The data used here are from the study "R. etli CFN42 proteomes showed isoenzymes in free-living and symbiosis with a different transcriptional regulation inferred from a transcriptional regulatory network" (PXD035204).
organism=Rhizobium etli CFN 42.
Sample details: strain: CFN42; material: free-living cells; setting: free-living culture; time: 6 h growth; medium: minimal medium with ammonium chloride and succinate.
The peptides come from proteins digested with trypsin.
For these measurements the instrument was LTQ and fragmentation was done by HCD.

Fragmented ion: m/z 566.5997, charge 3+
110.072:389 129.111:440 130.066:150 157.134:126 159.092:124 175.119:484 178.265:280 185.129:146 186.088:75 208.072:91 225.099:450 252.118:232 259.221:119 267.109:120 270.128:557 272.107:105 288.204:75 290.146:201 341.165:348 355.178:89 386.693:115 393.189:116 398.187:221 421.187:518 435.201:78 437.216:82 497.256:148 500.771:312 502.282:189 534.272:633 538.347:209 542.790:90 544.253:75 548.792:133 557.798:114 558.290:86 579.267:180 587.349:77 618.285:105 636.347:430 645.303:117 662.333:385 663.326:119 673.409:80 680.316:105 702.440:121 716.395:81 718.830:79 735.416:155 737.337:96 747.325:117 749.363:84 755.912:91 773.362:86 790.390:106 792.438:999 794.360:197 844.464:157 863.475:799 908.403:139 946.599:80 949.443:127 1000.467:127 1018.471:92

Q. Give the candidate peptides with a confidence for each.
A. SHPAWTGGNQQLMDR (confidence 99%)

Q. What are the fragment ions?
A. 175.119 y1 +R, 290.146 y2 +D, 421.187 y3 +M, 534.272 y4 +L, 662.333 y5 +Q, 790.390 y6 +Q, 1018.471 y9 +GGN, 225.099 b2 +SH, 393.189 b4 +PA, 579.267 b5 +W, 680.316 b6 +T, 737.337 b7 +G, 794.360 b8 +G, 908.403 b9 +N, 645.303 y5-NH3, 773.362 y6-NH3, 386.693 y6-H2O^2, 1000.467 y9-H2O, 355.178 internal PAW, 110.072 imm H, 159.092 imm W

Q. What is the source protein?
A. Large ribosomal subunit protein bL31 (rpmE, Q2K4H4), residues 43 to 57.

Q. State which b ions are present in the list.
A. b2, b4, b5, b6, b7, b8 and b9.

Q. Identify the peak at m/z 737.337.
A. Peak m/z 737.337 -> b7: the first 7 residues (SHPAWTG), charge 1+.